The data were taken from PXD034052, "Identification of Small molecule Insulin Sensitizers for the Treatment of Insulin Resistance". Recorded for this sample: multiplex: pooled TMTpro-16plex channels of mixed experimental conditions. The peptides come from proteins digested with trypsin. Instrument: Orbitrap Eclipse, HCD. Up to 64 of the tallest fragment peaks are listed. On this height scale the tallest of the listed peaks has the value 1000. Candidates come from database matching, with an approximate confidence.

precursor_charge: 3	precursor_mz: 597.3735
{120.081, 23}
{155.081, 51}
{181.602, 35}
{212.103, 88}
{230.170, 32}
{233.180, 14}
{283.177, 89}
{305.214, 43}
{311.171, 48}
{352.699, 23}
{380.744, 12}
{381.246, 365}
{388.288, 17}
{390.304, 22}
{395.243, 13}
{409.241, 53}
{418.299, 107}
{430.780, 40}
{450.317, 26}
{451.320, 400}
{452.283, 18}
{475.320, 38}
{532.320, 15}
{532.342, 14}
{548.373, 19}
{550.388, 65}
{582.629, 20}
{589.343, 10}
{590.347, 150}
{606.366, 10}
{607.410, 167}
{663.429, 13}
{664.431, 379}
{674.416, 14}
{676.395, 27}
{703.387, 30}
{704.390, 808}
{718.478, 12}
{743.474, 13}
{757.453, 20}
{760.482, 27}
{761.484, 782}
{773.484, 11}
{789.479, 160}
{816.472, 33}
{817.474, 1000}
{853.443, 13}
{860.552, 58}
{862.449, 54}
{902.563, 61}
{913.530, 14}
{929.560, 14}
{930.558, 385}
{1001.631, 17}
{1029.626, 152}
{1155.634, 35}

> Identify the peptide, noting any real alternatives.
1) (+304.21)-IGDNLIVPGGVK(+304.21) [very high]

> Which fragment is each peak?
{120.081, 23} unassigned
{155.081, 51} internal-PG
{181.602, 35} unassigned
{212.103, 88} internal-PGG
{230.170, 32} unassigned
{233.180, 14} unassigned
{283.177, 89} unassigned
{305.214, 43} whole tag
{311.171, 48} internal-VPGG
{352.699, 23} unassigned
{380.744, 12} unassigned
{381.246, 365} y5²⁺
{388.288, 17} unassigned
{390.304, 22} a1
{395.243, 13} unassigned
{409.241, 53} unassigned
{418.299, 107} b1
{430.780, 40} y6²⁺
{450.317, 26} unassigned
{451.320, 400} y1
{452.283, 18} unassigned
{475.320, 38} b2
{532.320, 15} unassigned
{532.342, 14} unassigned
{548.373, 19} unassigned
{550.388, 65} y2
{582.629, 20} unassigned
{589.343, 10} unassigned
{590.347, 150} b3
{606.366, 10} unassigned
{607.410, 167} y3
{663.429, 13} unassigned
{664.431, 379} y4
{674.416, 14} unassigned
{676.395, 27} a4
{703.387, 30} unassigned
{704.390, 808} b4
{718.478, 12} unassigned
{743.474, 13} unassigned
{757.453, 20} unassigned
{760.482, 27} unassigned
{761.484, 782} y5
{773.484, 11} unassigned
{789.479, 160} a5
{816.472, 33} unassigned
{817.474, 1000} b5
{853.443, 13} unassigned
{860.552, 58} y6
{862.449, 54} unassigned
{902.563, 61} a6
{913.530, 14} b6-NH3
{929.560, 14} unassigned
{930.558, 385} b6
{1001.631, 17} a7
{1029.626, 152} b7
{1155.634, 35} unassigned

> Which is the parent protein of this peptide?
Dihydropyrimidinase-related protein 3 (Dpysl3, Q62188), residues 45 to 56.

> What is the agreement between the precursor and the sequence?
Using the theoretical m/z of 597.3726, one obtains an error of +1.6 ppm.

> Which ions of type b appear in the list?
b1, b2, b3, b4, b5, b6 and b7.

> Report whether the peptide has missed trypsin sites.
No missed sites.